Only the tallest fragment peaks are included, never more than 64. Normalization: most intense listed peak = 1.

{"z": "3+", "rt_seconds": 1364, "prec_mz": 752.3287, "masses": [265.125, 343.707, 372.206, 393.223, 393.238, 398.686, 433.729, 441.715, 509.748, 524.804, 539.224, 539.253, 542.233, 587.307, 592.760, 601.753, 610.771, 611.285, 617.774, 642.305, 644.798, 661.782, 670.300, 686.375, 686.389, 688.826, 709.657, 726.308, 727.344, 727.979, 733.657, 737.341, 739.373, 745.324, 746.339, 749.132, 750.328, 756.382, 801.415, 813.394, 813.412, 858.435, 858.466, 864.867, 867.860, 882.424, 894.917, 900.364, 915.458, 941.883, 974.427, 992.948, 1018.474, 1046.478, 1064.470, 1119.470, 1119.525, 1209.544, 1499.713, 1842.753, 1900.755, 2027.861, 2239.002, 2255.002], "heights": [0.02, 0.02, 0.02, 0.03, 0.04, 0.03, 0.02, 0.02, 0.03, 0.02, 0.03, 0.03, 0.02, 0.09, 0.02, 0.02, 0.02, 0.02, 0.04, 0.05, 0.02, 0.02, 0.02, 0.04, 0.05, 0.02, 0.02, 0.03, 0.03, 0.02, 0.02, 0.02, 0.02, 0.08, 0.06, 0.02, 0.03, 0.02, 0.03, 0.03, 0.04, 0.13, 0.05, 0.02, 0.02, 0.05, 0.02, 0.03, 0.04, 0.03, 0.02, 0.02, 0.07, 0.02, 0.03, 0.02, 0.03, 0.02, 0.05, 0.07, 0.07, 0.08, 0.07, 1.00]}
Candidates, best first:
  GAVK[Carbamidomethyl]GGNDGC[Carbamidomethyl]YTC[Carbamidomethyl]GDVGHFAR | 0.20
  [Carbamidomethyl]-GAVKGGNDGC[Carbamidomethyl]YTC[Carbamidomethyl]GDVGHFAR | 0.15
  something unlisted | 0.65
Observed mass: 2253.964 Da
Fragment matches under the best match: {"2255.002": "prec", "858.435": "y8", "587.307": "y5", "2027.861": "y18", "1018.474": "y9", "1842.753": "y17", "746.339": "prec-18^3+", "686.375": "y6", "750.328": "y13^2+", "1119.525": "y10", "813.394": "b9", "393.223": "y3", "398.686": "b9-17^2+", "801.415": "y7", "1119.470": "b11-17", "864.867": "y15^2+", "756.382": "b8", "610.771": "b12-17^2+"}

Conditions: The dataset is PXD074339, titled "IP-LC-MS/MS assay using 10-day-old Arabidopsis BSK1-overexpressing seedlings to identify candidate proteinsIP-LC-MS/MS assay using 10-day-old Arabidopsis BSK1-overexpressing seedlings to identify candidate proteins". The sample was prepared from Arabidopsis thaliana. Seedling proteins extracted in sucrose/Tris buffer, anti-GFP magnetic bead immunoprecipitation, DTT reduction, iodoacetamide alkylation, trypsin digestion; Easy-nLC 1200 coupled to timsTOF Pro LC-MS/MS. Sample details: material: seedlings; time: 10 days; extract: anti-GFP immunoprecipitation. enzyme=trypsin. MS/MS on timsTOF Pro, fragmentation by CID.